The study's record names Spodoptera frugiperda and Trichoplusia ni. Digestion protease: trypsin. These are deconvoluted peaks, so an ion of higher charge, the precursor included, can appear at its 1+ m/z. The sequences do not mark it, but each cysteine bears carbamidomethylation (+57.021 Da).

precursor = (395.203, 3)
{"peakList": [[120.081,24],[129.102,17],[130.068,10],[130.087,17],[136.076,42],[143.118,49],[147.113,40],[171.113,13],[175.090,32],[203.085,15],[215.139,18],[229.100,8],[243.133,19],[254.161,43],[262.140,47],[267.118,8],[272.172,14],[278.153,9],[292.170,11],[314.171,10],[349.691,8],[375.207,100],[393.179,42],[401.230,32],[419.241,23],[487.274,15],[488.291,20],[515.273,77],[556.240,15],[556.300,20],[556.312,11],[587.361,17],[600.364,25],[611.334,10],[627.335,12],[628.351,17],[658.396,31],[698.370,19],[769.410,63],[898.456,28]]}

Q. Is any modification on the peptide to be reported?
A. No modification to report.

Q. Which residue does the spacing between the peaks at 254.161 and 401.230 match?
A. The two peaks differ by 147.069; this matches phenylalanine (F), residue mass 147.068.

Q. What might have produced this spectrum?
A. RPFNLYMDK, near certain

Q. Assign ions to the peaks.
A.
147.113  y1
262.140  y2
393.179  y3
556.240  y4
254.161  b2
401.230  b3
515.273  b4
628.351  b5
129.102  y1-H2O
130.087  y1-NH3
611.334  b5-NH3
600.364  a5
120.081  imm F
136.076  imm Y

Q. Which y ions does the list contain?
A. y1, y2, y3 and y4.

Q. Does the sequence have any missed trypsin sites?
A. No missed sites.

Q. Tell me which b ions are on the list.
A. b2, b3, b4 and b5.